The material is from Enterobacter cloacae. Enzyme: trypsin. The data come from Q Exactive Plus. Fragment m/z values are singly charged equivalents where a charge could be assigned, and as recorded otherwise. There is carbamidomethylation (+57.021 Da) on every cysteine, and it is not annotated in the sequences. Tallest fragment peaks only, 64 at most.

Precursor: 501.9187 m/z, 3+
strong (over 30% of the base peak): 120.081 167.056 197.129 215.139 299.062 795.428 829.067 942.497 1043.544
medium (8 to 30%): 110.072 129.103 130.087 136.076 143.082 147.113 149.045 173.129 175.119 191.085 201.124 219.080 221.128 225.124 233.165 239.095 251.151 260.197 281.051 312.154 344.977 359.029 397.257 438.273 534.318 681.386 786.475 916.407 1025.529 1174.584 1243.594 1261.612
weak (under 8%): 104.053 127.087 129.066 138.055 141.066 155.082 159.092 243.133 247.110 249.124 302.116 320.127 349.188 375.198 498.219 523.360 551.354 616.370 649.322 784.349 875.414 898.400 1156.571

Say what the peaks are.
| m/z | ion |
|---|---|
| 147.113 | y1 |
| 260.197 | y2 |
| 397.257 | y3 |
| 534.318 | y4 |
| 681.386 | y5 |
| 795.428 | y6 |
| 942.497 | y7 |
| 1043.544 | y8 |
| 1174.584 | y9 |
| 1261.612 | y10 |
| 243.133 | b2 |
| 129.103 | y1-H2O |
| 130.087 | y1-NH3 |
| 1025.529 | y8-H2O |
| 1156.571 | y9-H2O |
| 225.124 | b2-H2O |
| 312.154 | b3-H2O |
| 215.139 | a2 |
| 302.116 | SMT-H2O internal |
| 320.127 | SMT internal |
| 104.053 | imm(M) |
| 110.072 | imm(H) |
| 120.081 | imm(F) |

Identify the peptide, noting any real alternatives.
ELSMTFNFHHLK
ID confidence: 99%

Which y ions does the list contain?
y1, y2, y3, y4, y5, y6, y7, y8, y9 and y10.

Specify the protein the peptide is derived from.
Alpha,alpha-phosphotrehalase (treC, A0A330GCR4), residues 270 to 281; number of other genes with the same peptide: 2.

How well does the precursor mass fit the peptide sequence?
Compared with the calculated m/z (501.9186), the error amounts to +0.2 ppm.

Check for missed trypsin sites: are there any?
No site was missed.